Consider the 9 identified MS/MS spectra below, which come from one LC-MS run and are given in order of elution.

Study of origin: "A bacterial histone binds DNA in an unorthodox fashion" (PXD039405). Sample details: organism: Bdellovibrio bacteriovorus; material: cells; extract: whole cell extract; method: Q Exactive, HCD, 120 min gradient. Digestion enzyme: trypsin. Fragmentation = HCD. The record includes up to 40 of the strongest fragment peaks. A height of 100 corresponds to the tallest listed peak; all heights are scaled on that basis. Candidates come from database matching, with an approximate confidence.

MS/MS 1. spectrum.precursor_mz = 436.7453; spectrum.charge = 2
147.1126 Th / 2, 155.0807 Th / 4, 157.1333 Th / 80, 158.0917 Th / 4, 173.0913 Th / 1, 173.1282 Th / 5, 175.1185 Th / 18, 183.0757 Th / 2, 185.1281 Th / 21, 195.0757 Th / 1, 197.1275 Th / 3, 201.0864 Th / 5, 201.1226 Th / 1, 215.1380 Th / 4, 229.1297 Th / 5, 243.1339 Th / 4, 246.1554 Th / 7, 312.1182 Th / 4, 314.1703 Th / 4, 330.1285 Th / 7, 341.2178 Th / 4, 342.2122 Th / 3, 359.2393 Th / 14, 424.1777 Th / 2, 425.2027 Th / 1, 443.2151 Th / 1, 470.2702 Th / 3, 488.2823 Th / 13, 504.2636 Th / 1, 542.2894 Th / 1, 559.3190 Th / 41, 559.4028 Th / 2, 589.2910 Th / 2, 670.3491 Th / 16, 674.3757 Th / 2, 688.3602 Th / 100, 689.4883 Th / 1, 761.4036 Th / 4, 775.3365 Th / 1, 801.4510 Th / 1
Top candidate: AIEAELAR
Confidence in the match: 0.99
Mass error: -0.3 ppm
Source protein: Glutathione peroxidase (B9G79_16700, A0A1Z3NC88)
Labelled peaks:
147.1126 Th / 2 [?], 155.0807 Th / 4 [?], 157.1333 Th / 80 [a2], 158.0917 Th / 4 [y1-NH3], 173.0913 Th / 1 [int(EA-CO)], 173.1282 Th / 5 [?], 175.1185 Th / 18 [y1], 183.0757 Th / 2 [int(EA-H2O)], 185.1281 Th / 21 [b2], 195.0757 Th / 1 [?], 197.1275 Th / 3 [?], 201.0864 Th / 5 [int(EA)], 201.1226 Th / 1 [?], 215.1380 Th / 4 [int(IE-CO)], 229.1297 Th / 5 [y2-NH3], 243.1339 Th / 4 [int(IE)], 246.1554 Th / 7 [y2], 312.1182 Th / 4 [int(EAE-H2O)], 314.1703 Th / 4 [b3], 330.1285 Th / 7 [int(EAE)], 341.2178 Th / 4 [?], 342.2122 Th / 3 [y3-NH3], 359.2393 Th / 14 [y3], 424.1777 Th / 2 [?], 425.2027 Th / 1 [?], 443.2151 Th / 1 [int(IEAE)], 470.2702 Th / 3 [y4-H2O], 488.2823 Th / 13 [y4], 504.2636 Th / 1 [?], 542.2894 Th / 1 [y5-NH3], 559.3190 Th / 41 [y5], 559.4028 Th / 2 [?], 589.2910 Th / 2 [?], 670.3491 Th / 16 [y6-H2O], 674.3757 Th / 2 [?], 688.3602 Th / 100 [y6], 689.4883 Th / 1 [?], 761.4036 Th / 4 [?], 775.3365 Th / 1 [?], 801.4510 Th / 1 [y7]

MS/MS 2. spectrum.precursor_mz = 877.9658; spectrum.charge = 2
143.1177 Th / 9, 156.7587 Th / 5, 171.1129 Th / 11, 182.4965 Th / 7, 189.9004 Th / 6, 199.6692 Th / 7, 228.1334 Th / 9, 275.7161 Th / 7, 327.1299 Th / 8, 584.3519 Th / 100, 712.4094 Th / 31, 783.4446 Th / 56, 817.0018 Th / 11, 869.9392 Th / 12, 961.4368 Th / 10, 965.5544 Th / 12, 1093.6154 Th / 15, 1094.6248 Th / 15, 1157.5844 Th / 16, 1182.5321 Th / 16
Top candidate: GLEAQVQM(ox)VAQPGAALR
Confidence in the match: 0.90
Mass error: +1.4 ppm
Source protein: DUF4097 domain-containing protein (B9G79_08675, A0A1Z3N850)
Labelled peaks:
143.1177 Th / 9 [a2], 156.7587 Th / 5 [?], 171.1129 Th / 11 [b2], 182.4965 Th / 7 [?], 189.9004 Th / 6 [?], 199.6692 Th / 7 [?], 228.1334 Th / 9 [int(QV)], 275.7161 Th / 7 [?], 327.1299 Th / 8 [?], 584.3519 Th / 100 [y6], 712.4094 Th / 31 [y7], 783.4446 Th / 56 [y8], 817.0018 Th / 11 [?], 869.9392 Th / 12 [?], 961.4368 Th / 10 [?], 965.5544 Th / 12 [y10-CH4SO], 1093.6154 Th / 15 [y11-CH4SO], 1094.6248 Th / 15 [y11-CH4SO isotope], 1157.5844 Th / 16 [?], 1182.5321 Th / 16 [?]

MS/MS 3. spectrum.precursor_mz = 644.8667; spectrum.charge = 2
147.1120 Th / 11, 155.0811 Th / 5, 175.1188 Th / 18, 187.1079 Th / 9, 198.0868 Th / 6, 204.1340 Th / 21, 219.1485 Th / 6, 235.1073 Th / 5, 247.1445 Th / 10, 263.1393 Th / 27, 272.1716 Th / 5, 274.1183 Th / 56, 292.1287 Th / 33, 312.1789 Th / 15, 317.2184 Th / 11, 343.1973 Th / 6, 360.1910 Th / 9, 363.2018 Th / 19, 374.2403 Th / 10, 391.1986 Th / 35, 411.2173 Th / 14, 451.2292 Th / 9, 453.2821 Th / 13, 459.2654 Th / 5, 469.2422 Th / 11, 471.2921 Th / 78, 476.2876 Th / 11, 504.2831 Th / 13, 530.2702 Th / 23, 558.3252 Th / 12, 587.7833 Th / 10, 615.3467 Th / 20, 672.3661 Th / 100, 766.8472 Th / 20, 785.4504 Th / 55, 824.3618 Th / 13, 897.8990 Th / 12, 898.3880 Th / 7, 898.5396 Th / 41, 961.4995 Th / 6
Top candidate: GSFVLLGGSPGIGK
Confidence in the match: 0.99
Mass error: +0.1 ppm
Labelled peaks:
147.1120 Th / 11 [y1], 155.0811 Th / 5 [int(PG)], 175.1188 Th / 18 [?], 187.1079 Th / 9 [y2-NH3], 198.0868 Th / 6 [?], 204.1340 Th / 21 [y2], 219.1485 Th / 6 [int(FV-CO)], 235.1073 Th / 5 [int(SF)], 247.1445 Th / 10 [int(FV)], 263.1393 Th / 27 [?], 272.1716 Th / 5 [?], 274.1183 Th / 56 [b3-H2O], 292.1287 Th / 33 [b3], 312.1789 Th / 15 [?], 317.2184 Th / 11 [y3], 343.1973 Th / 6 [?], 360.1910 Th / 9 [?], 363.2018 Th / 19 [a4], 374.2403 Th / 10 [y4], 391.1986 Th / 35 [b4], 411.2173 Th / 14 [?], 451.2292 Th / 9 [?], 453.2821 Th / 13 [?], 459.2654 Th / 5 [?], 469.2422 Th / 11 [?], 471.2921 Th / 78 [y5], 476.2876 Th / 11 [a5], 504.2831 Th / 13 [b5], 530.2702 Th / 23 [?], 558.3252 Th / 12 [y6], 587.7833 Th / 10 [?], 615.3467 Th / 20 [y7], 672.3661 Th / 100 [y8], 766.8472 Th / 20 [?], 785.4504 Th / 55 [y9], 824.3618 Th / 13 [?], 897.8990 Th / 12 [?], 898.3880 Th / 7 [?], 898.5396 Th / 41 [y10], 961.4995 Th / 6 [?]

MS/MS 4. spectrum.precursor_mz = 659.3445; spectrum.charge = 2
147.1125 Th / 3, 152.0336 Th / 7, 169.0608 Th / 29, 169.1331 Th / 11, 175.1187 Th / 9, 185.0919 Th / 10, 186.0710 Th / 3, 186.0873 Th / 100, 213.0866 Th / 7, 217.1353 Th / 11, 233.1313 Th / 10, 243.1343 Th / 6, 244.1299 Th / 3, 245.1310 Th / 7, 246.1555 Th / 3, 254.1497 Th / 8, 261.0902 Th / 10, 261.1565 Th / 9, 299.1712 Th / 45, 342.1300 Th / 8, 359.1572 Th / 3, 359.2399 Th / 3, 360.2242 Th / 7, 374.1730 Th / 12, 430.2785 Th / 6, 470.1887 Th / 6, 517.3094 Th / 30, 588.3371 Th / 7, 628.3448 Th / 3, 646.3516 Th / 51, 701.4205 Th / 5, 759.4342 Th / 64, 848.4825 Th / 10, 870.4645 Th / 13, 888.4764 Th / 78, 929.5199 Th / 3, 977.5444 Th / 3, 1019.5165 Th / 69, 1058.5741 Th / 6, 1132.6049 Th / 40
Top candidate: GQLMEIESALAR
Confidence in the match: 0.99
Mass error: -1.1 ppm
Source protein: Molecular chaperone DnaK (B9G79_01900, A0A1Z3N4K2)
Labelled peaks:
147.1125 Th / 3 [?], 152.0336 Th / 7 [?], 169.0608 Th / 29 [b2-NH3], 169.1331 Th / 11 [?], 175.1187 Th / 9 [y1], 185.0919 Th / 10 [?], 186.0710 Th / 3 [?], 186.0873 Th / 100 [b2], 213.0866 Th / 7 [?], 217.1353 Th / 11 [int(LM-CO)], 233.1313 Th / 10 [?], 243.1343 Th / 6 [int(EI)], 244.1299 Th / 3 [?], 245.1310 Th / 7 [int(LM)], 246.1555 Th / 3 [y2], 254.1497 Th / 8 [?], 261.0902 Th / 10 [int(ME)], 261.1565 Th / 9 [?], 299.1712 Th / 45 [b3], 342.1300 Th / 8 [?], 359.1572 Th / 3 [?], 359.2399 Th / 3 [y3], 360.2242 Th / 7 [?], 374.1730 Th / 12 [int(LME)], 430.2785 Th / 6 [y4], 470.1887 Th / 6 [?], 517.3094 Th / 30 [y5], 588.3371 Th / 7 [?], 628.3448 Th / 3 [y6-H2O], 646.3516 Th / 51 [y6], 701.4205 Th / 5 [?], 759.4342 Th / 64 [y7], 848.4825 Th / 10 [?], 870.4645 Th / 13 [y8-H2O], 888.4764 Th / 78 [y8], 929.5199 Th / 3 [?], 977.5444 Th / 3 [?], 1019.5165 Th / 69 [y9], 1058.5741 Th / 6 [?], 1132.6049 Th / 40 [y10]

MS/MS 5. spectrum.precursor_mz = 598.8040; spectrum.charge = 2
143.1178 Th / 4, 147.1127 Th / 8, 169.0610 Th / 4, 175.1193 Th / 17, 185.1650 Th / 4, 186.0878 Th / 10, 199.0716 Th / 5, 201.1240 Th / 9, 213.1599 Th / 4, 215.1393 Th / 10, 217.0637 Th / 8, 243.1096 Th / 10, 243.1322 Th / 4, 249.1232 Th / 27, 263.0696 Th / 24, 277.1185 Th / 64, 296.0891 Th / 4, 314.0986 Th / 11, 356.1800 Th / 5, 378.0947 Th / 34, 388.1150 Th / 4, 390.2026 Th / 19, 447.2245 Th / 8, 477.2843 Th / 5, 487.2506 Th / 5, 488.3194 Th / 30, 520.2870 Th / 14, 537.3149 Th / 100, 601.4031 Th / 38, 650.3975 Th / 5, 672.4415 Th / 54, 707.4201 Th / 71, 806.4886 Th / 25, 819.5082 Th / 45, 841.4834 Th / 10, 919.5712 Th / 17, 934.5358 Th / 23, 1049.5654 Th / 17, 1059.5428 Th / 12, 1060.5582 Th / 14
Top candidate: M(ox)DDFALTVLR
Confidence in the match: 0.99
Mass error: +2.3 ppm
Source protein: DoxD-like family protein (B9G79_14650, A0A1Z3NB91)
Labelled peaks:
143.1178 Th / 4 [?], 147.1127 Th / 8 [?], 169.0610 Th / 4 [?], 175.1193 Th / 17 [y1], 185.1650 Th / 4 [?], 186.0878 Th / 10 [?], 199.0716 Th / 5 [b2-CH4SO], 201.1240 Th / 9 [?], 213.1599 Th / 4 [?], 215.1393 Th / 10 [?], 217.0637 Th / 8 [?], 243.1096 Th / 10 [?], 243.1322 Th / 4 [?], 249.1232 Th / 27 [?], 263.0696 Th / 24 [b2], 277.1185 Th / 64 [?], 296.0891 Th / 4 [?], 314.0986 Th / 11 [b3-CH4SO], 356.1800 Th / 5 [?], 378.0947 Th / 34 [b3], 388.1150 Th / 4 [?], 390.2026 Th / 19 [?], 447.2245 Th / 8 [int(DFAL)], 477.2843 Th / 5 [?], 487.2506 Th / 5 [?], 488.3194 Th / 30 [y4], 520.2870 Th / 14 [?], 537.3149 Th / 100 [?], 601.4031 Th / 38 [y5], 650.3975 Th / 5 [?], 672.4415 Th / 54 [y6], 707.4201 Th / 71 [?], 806.4886 Th / 25 [?], 819.5082 Th / 45 [y7], 841.4834 Th / 10 [?], 919.5712 Th / 17 [?], 934.5358 Th / 23 [y8], 1049.5654 Th / 17 [y9], 1059.5428 Th / 12 [?], 1060.5582 Th / 14 [?]
Apparently also in the isolation window: FELVGIPPAPR, 2+, precursor 598.35. Ions: 277.1185 = b2, 390.2026 = b3, 537.3149 = y5, 650.3975 = y6, 707.4201 = y7, 806.4886 = y8, 919.5712 = y9

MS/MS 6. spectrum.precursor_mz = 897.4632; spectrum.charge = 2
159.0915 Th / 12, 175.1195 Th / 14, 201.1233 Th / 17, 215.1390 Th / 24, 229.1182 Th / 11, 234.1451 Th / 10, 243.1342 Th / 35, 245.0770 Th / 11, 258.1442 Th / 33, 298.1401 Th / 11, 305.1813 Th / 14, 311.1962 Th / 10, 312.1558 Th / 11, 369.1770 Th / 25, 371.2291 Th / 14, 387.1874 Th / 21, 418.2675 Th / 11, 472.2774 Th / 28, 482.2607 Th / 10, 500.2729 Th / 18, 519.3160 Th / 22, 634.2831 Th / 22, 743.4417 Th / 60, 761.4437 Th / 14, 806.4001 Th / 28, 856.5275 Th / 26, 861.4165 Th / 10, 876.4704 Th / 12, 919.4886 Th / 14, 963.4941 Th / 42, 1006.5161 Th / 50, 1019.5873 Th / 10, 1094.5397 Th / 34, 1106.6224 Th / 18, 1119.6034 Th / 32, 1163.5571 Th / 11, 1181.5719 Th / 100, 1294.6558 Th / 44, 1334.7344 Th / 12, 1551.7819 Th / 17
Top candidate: LESGLLSMSDLETLASK
Confidence in the match: 0.99
Mass error: -0.5 ppm
Source protein: DNA 3'-5' helicase (B9G79_03685, A0A1Z3N5H0)
Labelled peaks:
159.0915 Th / 12 [?], 175.1195 Th / 14 [?], 201.1233 Th / 17 [int(LS)], 215.1390 Th / 24 [a2], 229.1182 Th / 11 [int(DL)], 234.1451 Th / 10 [y2], 243.1342 Th / 35 [b2], 245.0770 Th / 11 [?], 258.1442 Th / 33 [int(SGL)], 298.1401 Th / 11 [?], 305.1813 Th / 14 [y3], 311.1962 Th / 10 [?], 312.1558 Th / 11 [b3-H2O], 369.1770 Th / 25 [b4-H2O], 371.2291 Th / 14 [int(SGLL)], 387.1874 Th / 21 [b4], 418.2675 Th / 11 [y4], 472.2774 Th / 28 [a5], 482.2607 Th / 10 [y9²⁺], 500.2729 Th / 18 [b5], 519.3160 Th / 22 [y5], 634.2831 Th / 22 [?], 743.4417 Th / 60 [y7-H2O], 761.4437 Th / 14 [y7], 806.4001 Th / 28 [?], 856.5275 Th / 26 [?], 861.4165 Th / 10 [?], 876.4704 Th / 12 [y8], 919.4886 Th / 14 [?], 963.4941 Th / 42 [y9], 1006.5161 Th / 50 [?], 1019.5873 Th / 10 [?], 1094.5397 Th / 34 [y10], 1106.6224 Th / 18 [?], 1119.6034 Th / 32 [?], 1163.5571 Th / 11 [y11-H2O], 1181.5719 Th / 100 [y11], 1294.6558 Th / 44 [y12], 1334.7344 Th / 12 [?], 1551.7819 Th / 17 [y15]

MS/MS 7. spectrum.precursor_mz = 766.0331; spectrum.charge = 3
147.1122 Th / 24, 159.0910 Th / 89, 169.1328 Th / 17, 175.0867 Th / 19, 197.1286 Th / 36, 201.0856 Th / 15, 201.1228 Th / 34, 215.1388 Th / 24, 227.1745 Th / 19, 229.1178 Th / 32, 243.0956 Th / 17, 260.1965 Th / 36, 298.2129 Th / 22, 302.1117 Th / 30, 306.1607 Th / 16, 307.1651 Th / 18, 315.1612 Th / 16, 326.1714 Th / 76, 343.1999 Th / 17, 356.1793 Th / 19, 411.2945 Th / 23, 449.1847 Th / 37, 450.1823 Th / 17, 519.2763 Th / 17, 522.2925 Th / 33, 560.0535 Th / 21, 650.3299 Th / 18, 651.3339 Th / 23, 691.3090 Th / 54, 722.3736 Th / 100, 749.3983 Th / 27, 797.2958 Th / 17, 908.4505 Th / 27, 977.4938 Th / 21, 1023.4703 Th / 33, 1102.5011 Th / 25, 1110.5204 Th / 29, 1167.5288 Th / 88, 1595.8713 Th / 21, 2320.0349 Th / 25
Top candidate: FWDIEPVEIGSDWAEFDIK
Confidence in the match: 0.99
Mass error: +1.7 ppm
Source protein: tRNA pseudouridine synthase B (truB, Q6MMS4)
Labelled peaks:
147.1122 Th / 24 [y1], 159.0910 Th / 89 [W immonium], 169.1328 Th / 17 [int(PV-CO)], 175.0867 Th / 19 [?], 197.1286 Th / 36 [int(PV)], 201.0856 Th / 15 [int(AE)], 201.1228 Th / 34 [int(DI-CO)], 215.1388 Th / 24 [?], 227.1745 Th / 19 [?], 229.1178 Th / 32 [int(DI)], 243.0956 Th / 17 [?], 260.1965 Th / 36 [y2], 298.2129 Th / 22 [?], 302.1117 Th / 30 [int(WD)], 306.1607 Th / 16 [a2], 307.1651 Th / 18 [?], 315.1612 Th / 16 [?], 326.1714 Th / 76 [y5²⁺], 343.1999 Th / 17 [?], 356.1793 Th / 19 [?], 411.2945 Th / 23 [?], 449.1847 Th / 37 [b3], 450.1823 Th / 17 [?], 519.2763 Th / 17 [?], 522.2925 Th / 33 [y4], 560.0535 Th / 21 [?], 650.3299 Th / 18 [?], 651.3339 Th / 23 [y5], 691.3090 Th / 54 [b5], 722.3736 Th / 100 [y6], 749.3983 Th / 27 [?], 797.2958 Th / 17 [?], 908.4505 Th / 27 [y7], 977.4938 Th / 21 [?], 1023.4703 Th / 33 [y8], 1102.5011 Th / 25 [?], 1110.5204 Th / 29 [y9], 1167.5288 Th / 88 [y10], 1595.8713 Th / 21 [?], 2320.0349 Th / 25 [?]

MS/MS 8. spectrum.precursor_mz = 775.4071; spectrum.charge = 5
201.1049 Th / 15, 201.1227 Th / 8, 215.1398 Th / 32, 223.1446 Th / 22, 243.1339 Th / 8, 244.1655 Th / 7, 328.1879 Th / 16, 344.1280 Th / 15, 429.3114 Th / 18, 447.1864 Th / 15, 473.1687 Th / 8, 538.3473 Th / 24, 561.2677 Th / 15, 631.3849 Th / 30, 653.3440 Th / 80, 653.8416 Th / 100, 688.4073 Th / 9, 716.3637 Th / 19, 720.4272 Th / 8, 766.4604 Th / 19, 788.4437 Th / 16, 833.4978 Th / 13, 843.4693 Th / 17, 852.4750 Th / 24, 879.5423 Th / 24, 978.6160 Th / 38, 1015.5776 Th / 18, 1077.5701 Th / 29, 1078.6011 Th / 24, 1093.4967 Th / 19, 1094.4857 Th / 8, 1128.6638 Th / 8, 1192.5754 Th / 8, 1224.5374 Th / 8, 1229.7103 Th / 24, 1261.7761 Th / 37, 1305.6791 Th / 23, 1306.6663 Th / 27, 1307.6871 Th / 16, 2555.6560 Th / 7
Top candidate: LSDAFTVVGEAEDAAHALQMIQAENPSVVLLDHLLR
Confidence in the match: 0.90
Mass error: +5.5 ppm
Source protein: Two-component response regulator (Bd2139, Q6ML78)
Labelled peaks:
201.1049 Th / 15 [?], 201.1227 Th / 8 [b2], 215.1398 Th / 32 [?], 223.1446 Th / 22 [?], 243.1339 Th / 8 [?], 244.1655 Th / 7 [?], 328.1879 Th / 16 [?], 344.1280 Th / 15 [?], 429.3114 Th / 18 [?], 447.1864 Th / 15 [?], 473.1687 Th / 8 [?], 538.3473 Th / 24 [y4], 561.2677 Th / 15 [?], 631.3849 Th / 30 [y11²⁺], 653.3440 Th / 80 [?], 653.8416 Th / 100 [?], 688.4073 Th / 9 [y12²⁺], 716.3637 Th / 19 [b7-H2O], 720.4272 Th / 8 [?], 766.4604 Th / 19 [y6], 788.4437 Th / 16 [y14²⁺], 833.4978 Th / 13 [?], 843.4693 Th / 17 [y15-H2O²⁺], 852.4750 Th / 24 [y15²⁺], 879.5423 Th / 24 [y7], 978.6160 Th / 38 [y8], 1015.5776 Th / 18 [?], 1077.5701 Th / 29 [?], 1078.6011 Th / 24 [?], 1093.4967 Th / 19 [?], 1094.4857 Th / 8 [?], 1128.6638 Th / 8 [?], 1192.5754 Th / 8 [?], 1224.5374 Th / 8 [?], 1229.7103 Th / 24 [?], 1261.7761 Th / 37 [y11], 1305.6791 Th / 23 [?], 1306.6663 Th / 27 [?], 1307.6871 Th / 16 [?], 2555.6560 Th / 7 [?]

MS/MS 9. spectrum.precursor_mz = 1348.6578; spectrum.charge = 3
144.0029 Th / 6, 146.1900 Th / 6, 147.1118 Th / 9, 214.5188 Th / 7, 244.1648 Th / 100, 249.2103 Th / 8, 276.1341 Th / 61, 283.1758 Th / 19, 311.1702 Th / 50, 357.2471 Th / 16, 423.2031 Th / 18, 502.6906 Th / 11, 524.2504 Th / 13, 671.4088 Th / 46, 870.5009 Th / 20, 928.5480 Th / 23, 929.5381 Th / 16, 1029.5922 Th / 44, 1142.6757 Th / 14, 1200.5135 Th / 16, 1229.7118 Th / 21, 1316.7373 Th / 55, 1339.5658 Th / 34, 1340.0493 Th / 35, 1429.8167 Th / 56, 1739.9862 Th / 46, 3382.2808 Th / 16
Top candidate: FQFTPELGDNSQM(ox)TFQTGGDSPGGVISSITGTVSNLLPK
Confidence in the match: 0.90
Mass error: +1.1 ppm
Labelled peaks:
144.0029 Th / 6 [?], 146.1900 Th / 6 [?], 147.1118 Th / 9 [y1], 214.5188 Th / 7 [?], 244.1648 Th / 100 [y2], 249.2103 Th / 8 [?], 276.1341 Th / 61 [b2], 283.1758 Th / 19 [?], 311.1702 Th / 50 [int(PGGV)], 357.2471 Th / 16 [y3], 423.2031 Th / 18 [b3], 502.6906 Th / 11 [?], 524.2504 Th / 13 [b4], 671.4088 Th / 46 [y6], 870.5009 Th / 20 [y18²⁺], 928.5480 Th / 23 [y9], 929.5381 Th / 16 [?], 1029.5922 Th / 44 [y10], 1142.6757 Th / 14 [y11], 1200.5135 Th / 16 [?], 1229.7118 Th / 21 [y12], 1316.7373 Th / 55 [y13], 1339.5658 Th / 34 [?], 1340.0493 Th / 35 [?], 1429.8167 Th / 56 [y14], 1739.9862 Th / 46 [y18], 3382.2808 Th / 16 [?]